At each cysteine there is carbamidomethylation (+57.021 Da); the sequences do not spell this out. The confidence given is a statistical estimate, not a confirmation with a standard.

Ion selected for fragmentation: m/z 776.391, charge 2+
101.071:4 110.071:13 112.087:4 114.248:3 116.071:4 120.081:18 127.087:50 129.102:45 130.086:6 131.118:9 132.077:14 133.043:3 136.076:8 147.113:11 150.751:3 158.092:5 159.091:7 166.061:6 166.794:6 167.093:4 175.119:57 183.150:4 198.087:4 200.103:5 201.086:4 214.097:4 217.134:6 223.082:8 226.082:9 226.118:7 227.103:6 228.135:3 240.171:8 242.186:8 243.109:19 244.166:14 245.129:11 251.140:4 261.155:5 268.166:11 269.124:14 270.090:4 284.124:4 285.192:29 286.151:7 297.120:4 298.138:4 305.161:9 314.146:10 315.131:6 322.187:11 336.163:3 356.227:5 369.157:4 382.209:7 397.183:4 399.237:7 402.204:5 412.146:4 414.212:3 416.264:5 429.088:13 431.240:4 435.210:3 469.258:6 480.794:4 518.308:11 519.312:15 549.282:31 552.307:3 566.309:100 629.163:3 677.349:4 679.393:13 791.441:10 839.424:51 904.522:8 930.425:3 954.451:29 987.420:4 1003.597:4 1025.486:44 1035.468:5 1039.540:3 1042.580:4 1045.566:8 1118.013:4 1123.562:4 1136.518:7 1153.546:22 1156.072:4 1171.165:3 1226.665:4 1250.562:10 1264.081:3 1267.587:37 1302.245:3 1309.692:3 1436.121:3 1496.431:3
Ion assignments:
m/z 175.119: y1 +R
m/z 322.187: y2 +F
m/z 469.258: y3 +F
m/z 566.309: y4 +P
m/z 679.393: y5 +I
m/z 839.424: y6 +C
m/z 954.451: y7 +D
m/z 1025.486: y8 +A
m/z 1153.546: y9 +Q
m/z 1267.587: y10 +N
m/z 285.192: b2 +[Carbamyl]-IK
m/z 399.237: b3 +N
m/z 158.092: y1-17
m/z 305.161: y2-17
m/z 549.282: y4-17
m/z 1136.518: y9-17
m/z 1250.562: y10-17
m/z 268.166: b2-17
m/z 382.209: b3-17
m/z 129.102: a1
m/z 200.103: internal-QA
m/z 217.134: internal-PF-28
m/z 243.109: internal-NQ
m/z 245.129: internal-PF
m/z 314.146: internal-NQA
m/z 315.131: internal-QAD
m/z 101.071: imm Q
m/z 112.087: imm R-17
m/z 120.081: imm F
m/z 133.043: imm C(cam)
Leading candidate: [Carbamyl]-IKNQADCIPFFR (high, 98%)
Modified residues: carbamylation on the N-terminus; Chemical formula: C69H106N20O19S; Bonds covered: 10 of 11; Protein match: Myeloperoxidase (MPO, P05164); Taxon: Homo sapiens

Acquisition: Derived from Homo sapiens. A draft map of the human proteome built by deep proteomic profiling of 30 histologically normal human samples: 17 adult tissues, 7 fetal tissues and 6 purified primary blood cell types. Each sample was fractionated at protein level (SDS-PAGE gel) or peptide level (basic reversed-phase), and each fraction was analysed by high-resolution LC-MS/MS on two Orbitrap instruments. Recorded for this sample: clinical group: histologically normal; time: adult; material: monocytes; extract: SDS-PAGE gel protein fractionation; method: gel fractionation, LTQ Orbitrap Velos; fraction: 18. Proteolytic enzyme: trypsin. These are HCD spectra.